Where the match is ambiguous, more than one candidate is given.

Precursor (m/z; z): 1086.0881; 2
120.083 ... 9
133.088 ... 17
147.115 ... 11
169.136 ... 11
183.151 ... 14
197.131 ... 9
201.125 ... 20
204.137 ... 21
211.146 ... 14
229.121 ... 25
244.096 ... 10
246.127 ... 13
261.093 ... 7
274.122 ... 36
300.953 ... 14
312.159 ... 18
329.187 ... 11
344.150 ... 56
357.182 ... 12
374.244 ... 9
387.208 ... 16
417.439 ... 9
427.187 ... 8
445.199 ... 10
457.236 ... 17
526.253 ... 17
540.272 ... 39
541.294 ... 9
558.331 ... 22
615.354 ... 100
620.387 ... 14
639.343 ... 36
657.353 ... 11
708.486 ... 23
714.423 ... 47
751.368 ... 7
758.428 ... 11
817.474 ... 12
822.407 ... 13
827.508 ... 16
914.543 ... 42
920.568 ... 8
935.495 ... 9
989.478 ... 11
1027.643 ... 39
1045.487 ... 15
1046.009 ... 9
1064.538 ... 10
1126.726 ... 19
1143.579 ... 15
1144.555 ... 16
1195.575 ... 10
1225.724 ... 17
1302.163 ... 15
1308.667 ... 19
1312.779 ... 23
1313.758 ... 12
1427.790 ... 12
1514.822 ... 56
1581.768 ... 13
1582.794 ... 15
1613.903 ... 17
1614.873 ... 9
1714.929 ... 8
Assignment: DLDLTVSDGEVLSIVGPSGIGK
Reliability: 99%
Could also be: none found
Calculated mass: 2170.1369 Da; Bonds covered: 16 of 21; Order not shown by the fragments: D1-L2, D8-E10, P17-S18, G19-I20
Assignments:
* 147.115 = y1
* 201.125 = a2
* 204.137 = y2
* 229.121 = b2
* 344.150 = b3
* 374.244 = y4
* 457.236 = b4
* 540.272 = b5-H2O
* 558.331 = y6
* 615.354 = y7
* 639.343 = b6-H2O
* 657.353 = b6
* 714.423 = y8
* 827.508 = y9
* 914.543 = y10
* 1045.487 = b10
* 1144.555 = b11
* 1427.790 = y15
* 1514.822 = y16
* 1613.903 = y17
* 1714.929 = y18

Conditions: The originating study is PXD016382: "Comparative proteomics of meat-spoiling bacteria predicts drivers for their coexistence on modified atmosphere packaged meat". Experimental condition: material: bacterial cells; medium: meat simulation medium; time: exponential growth phase. Cleaved with trypsin. Spectra from Q Exactive HF-X, fragmentation method HCD.